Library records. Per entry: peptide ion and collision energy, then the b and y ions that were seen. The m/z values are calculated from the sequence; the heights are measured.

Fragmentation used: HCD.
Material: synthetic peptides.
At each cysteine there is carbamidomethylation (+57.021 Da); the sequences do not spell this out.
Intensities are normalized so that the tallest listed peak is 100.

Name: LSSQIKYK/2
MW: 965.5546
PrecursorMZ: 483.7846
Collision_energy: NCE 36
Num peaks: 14
147.113 38 y1+
201.123 52 b2+
310.176 92 y2+
340.211 3 y5++
383.727 22 y6++
416.214 50 b4+
427.243 19 y7++
438.271 91 y3+
529.298 3 b5+
551.355 67 y4+
679.414 22 y5+
766.446 71 y6+
820.456 1 b7+
853.478 100 y7+

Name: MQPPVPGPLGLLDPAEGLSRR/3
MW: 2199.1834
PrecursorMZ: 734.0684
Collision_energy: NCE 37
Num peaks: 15
175.119 25 y1+
260.106 25 b2+
294.682 4 y5++
443.249 100 y8++
557.304 4 y10++
588.358 9 y5+
642.357 12 y12++
698.899 4 y13++
747.425 7 y14++
775.936 13 y15++
824.462 89 y16++
873.997 13 y17++
885.490 63 y8+
922.523 25 y18++
971.049 24 y19++

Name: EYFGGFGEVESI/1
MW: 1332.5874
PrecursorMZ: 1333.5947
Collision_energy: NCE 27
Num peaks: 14
348.177 5 y3+
440.182 6 b3+
554.225 15 b5+
633.309 14 y6+
701.293 38 b6+
758.314 25 b7+
780.377 22 y7+
837.399 26 y8+
887.357 96 b8+
894.420 35 y9+
986.425 100 b9+
1041.489 38 y10+
1115.468 65 b10+
1202.500 32 b11+

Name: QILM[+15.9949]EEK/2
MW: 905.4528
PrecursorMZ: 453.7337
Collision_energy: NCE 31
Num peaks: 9
147.113 42 y1+
242.150 8 b2+
276.155 33 y2+
333.162 39 y5++
405.198 25 y3+
552.233 71 y4+
665.317 100 y5+
760.355 3 b6+
778.401 11 y6+

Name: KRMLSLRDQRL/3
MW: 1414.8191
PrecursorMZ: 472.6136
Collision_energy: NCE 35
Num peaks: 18
132.102 12 y1+
285.203 3 b2+
288.203 2 y2+
308.684 1 b5++
344.198 1 y5++
400.741 1 y6++
416.262 50 y3+
443.276 8 b7++
444.257 3 y7++
500.790 100 b8++
500.799 100 y8++
529.328 1 b4+
531.289 9 y4+
564.819 6 b9++
566.319 13 y9++
616.360 2 b5+
642.870 1 b10++
729.444 1 b6+

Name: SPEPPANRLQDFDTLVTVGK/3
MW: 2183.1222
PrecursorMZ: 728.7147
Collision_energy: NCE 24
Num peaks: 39
147.113 1 y1+
185.092 24 b2+
204.134 5 y2+
303.203 3 y3+
314.135 42 b3+
359.229 1 y7++
404.250 5 y4+
411.187 3 b4+
481.756 1 b9++
490.277 1 y9++
503.319 3 y5+
545.786 2 b10++
579.277 1 b6+
603.299 2 b11++
611.819 1 y11++
616.403 2 y6+
668.361 1 y12++
676.833 1 b12++
693.320 1 b7+
717.451 5 y7+
734.347 1 b13++
746.412 2 y13++
803.433 2 y14++
832.477 4 y8+
838.952 3 y15++
841.413 2 b15++
849.421 1 b8+
887.478 25 y16++
890.947 1 b16++
936.005 100 y17++
941.471 1 b17++
962.505 1 b9+
979.546 4 y9+
1000.526 17 y18++
1019.516 1 b19++
1049.052 1 y19++
1094.573 3 y10+
1205.591 1 b11+
1222.631 1 y11+

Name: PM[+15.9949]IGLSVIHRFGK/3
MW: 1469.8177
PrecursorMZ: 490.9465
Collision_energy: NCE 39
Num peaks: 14
147.113 60 y1+
204.134 13 y2+
245.095 74 b2+
322.685 22 y5++
351.203 22 y3+
358.180 17 b3+
415.201 21 b4+
507.304 32 y4+
528.285 13 b5+
615.317 11 b6+
644.363 100 y5+
757.447 47 y6+
856.515 18 y7+
943.547 28 y8+

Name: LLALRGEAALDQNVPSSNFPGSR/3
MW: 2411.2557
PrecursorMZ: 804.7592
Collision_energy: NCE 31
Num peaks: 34
175.119 4 y1+
227.175 5 b2+
262.151 1 y2+
298.213 2 b3+
319.172 1 y3+
411.297 1 b4+
412.753 1 b8++
416.225 15 y4+
426.204 1 y8++
448.272 3 b9++
474.730 19 y9++
504.814 2 b10++
524.265 2 y10++
562.327 6 b11++
563.294 4 y5+
567.398 2 b5+
626.356 5 b12++
677.337 3 y6+
683.378 8 b13++
732.912 11 b14++
753.462 4 b7+
764.369 6 y7+
824.499 6 b8+
851.401 9 y8+
895.536 14 b9+
948.453 100 y9+
1008.620 14 b10+
1047.522 4 y10+
1093.551 2 y21++
1123.647 10 b11+
1161.565 2 y11+
1251.706 3 b12+
1365.749 5 b13+
1464.817 7 b14+

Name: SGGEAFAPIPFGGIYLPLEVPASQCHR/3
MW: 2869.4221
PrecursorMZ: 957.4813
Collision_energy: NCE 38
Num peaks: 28
145.061 4 b2+
175.119 10 y1+
202.082 11 b3+
312.178 5 y2+
331.125 11 b4+
344.153 2 y5++
402.162 15 b5+
549.230 9 b6+
600.267 4 y4+
620.267 7 b7+
647.322 2 y11++
687.299 9 y5+
717.320 3 b8+
758.336 7 y6+
830.404 5 b9+
855.389 88 y7+
954.457 25 y8+
1021.020 2 y18++
1083.500 12 y9+
1188.568 3 b13+
1196.584 6 y10+
1293.637 100 y11+
1301.652 2 b14+
1406.721 13 y12+
1569.784 14 y13+
1682.868 2 y14+
1739.890 2 y15+
1796.911 1 y16+

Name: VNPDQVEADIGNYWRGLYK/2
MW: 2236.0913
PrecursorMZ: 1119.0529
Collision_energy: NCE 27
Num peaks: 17
147.113 9 y1+
214.119 47 b2+
310.176 61 y2+
480.282 30 y4+
554.257 31 b5+
653.325 59 b6+
782.368 16 b7+
822.462 36 y6+
853.405 15 b8+
906.457 29 y15++
968.432 70 b9+
985.525 12 y7+
1012.497 100 y17++
1081.516 13 b10+
1156.590 65 y9+
1269.674 89 y10+
1584.781 28 y13+

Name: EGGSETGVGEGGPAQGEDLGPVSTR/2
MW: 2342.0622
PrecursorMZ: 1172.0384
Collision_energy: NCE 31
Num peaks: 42
175.119 19 y1+
187.071 5 b2+
244.093 6 b3+
276.167 23 y2+
331.125 9 b4+
363.199 78 y3+
460.167 8 b5+
462.267 4 y4+
559.320 54 y5+
561.215 8 b6+
616.341 100 y6+
618.237 15 b7+
663.836 6 y13++
692.347 2 y14++
717.305 20 b8+
720.857 3 y15++
729.425 70 y7+
774.326 6 b9+
785.379 1 y16++
813.890 4 y17++
844.452 30 y8+
863.424 2 y18++
891.935 5 y19++
903.369 9 b10+
960.391 3 b11+
973.495 10 y9+
1017.412 5 b12+
1030.516 69 y10+
1050.496 1 y22++
1158.575 19 y11+
1185.502 3 b14+
1229.612 5 y12+
1313.560 3 b15+
1326.665 38 y13+
1383.686 25 y14+
1440.708 59 y15+
1569.750 12 y16+
1614.651 1 b18+
1626.772 70 y17+
1725.840 6 y18+
1782.862 14 y19+
1883.909 4 y20+

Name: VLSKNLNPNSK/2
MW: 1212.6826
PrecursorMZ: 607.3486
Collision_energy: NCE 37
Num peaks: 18
147.113 14 y1+
213.160 30 b2+
234.145 28 y2+
300.192 4 b3+
348.188 12 y3+
385.232 2 b7++
428.287 1 b4+
445.241 100 y4+
457.756 12 y8++
501.272 17 y9++
557.814 9 y10++
559.283 33 y5+
672.367 18 y6+
786.410 46 y7+
914.505 11 y8+
980.552 1 b9+
1001.537 35 y9+
1114.621 4 y10+